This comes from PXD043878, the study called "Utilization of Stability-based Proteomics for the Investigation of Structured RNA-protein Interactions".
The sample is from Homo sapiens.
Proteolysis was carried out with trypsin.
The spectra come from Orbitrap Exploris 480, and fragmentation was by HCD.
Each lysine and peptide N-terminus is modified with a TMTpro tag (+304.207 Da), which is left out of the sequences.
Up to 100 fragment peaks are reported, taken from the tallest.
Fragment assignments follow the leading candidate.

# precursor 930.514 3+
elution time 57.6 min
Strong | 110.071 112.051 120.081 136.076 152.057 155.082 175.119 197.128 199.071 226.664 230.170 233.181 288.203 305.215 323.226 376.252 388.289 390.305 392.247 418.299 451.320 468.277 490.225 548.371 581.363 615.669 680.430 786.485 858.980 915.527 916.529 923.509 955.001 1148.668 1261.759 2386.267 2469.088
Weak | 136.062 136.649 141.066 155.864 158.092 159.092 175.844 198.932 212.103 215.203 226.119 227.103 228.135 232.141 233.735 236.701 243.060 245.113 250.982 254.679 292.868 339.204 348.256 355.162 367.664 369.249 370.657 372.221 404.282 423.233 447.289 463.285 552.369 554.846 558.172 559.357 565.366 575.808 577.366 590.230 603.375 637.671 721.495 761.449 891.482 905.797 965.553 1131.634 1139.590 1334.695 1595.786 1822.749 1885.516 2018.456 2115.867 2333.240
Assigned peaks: 120.08 imm(F) | 175.12 y1 | 305.22 tag ion | 1148.67 y8 | 136.08 imm(Y) | 680.43 b3 | 581.36 b2 | 1261.76 y9 | 468.28 b1 | 923.51 b5 | 1131.63 y8-NH3 | 1139.59 b7 | 761.45 y11++ | 158.09 y1-NH3
Peptide: YLVQDTDEFILPTGANKTR
Probability: 99%
Molecular formula: C113[13C]14H203N27[15N]4O38
Calculated mass: 2788.5256 Da
Share of listed intensity explained: 30%
Cleavages seen: 9 of 18
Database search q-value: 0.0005
Organism: Homo sapiens
Neutral mass: 2788.520 Da